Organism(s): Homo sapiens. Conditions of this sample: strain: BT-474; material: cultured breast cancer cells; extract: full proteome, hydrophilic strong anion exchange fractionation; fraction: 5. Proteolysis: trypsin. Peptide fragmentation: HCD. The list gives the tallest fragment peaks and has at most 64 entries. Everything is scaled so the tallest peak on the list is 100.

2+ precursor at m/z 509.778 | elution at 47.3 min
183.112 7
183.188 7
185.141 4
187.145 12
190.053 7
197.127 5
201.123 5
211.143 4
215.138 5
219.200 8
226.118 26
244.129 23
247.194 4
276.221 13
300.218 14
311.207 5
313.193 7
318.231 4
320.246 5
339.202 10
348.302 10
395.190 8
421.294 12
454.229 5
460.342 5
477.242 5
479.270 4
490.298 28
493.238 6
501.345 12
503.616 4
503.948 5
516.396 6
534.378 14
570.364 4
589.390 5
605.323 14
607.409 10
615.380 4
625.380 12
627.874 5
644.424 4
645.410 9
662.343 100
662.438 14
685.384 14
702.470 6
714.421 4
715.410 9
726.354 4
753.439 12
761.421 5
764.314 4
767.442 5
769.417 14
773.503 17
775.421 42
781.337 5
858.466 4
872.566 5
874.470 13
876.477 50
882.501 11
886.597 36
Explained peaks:
y4 490.298
y5 605.323
y6 662.343
y7 775.421
y8 876.477
b2 244.129
y8-H2O 858.466
b2-H2O 226.118
b3-H2O 339.202
int TL-CO 187.145
int TL-H2O 197.127
int TL 215.138
Top candidate: (carb)-VTLGDTLTR, high, 99%
Mods: carbamylation on the N-terminus
Chemical formula: C42H75N13O16
Intensity explained: 43%
Cleavages seen: 5 of 8
From protein: Apoptotic chromatin condensation inducer in the nucleus (ACIN1, Q9UKV3)
Residues: 971-979
Taxon: Homo sapiens
Observed mass: 1017.541 Da
Order taken from the database: T6-R9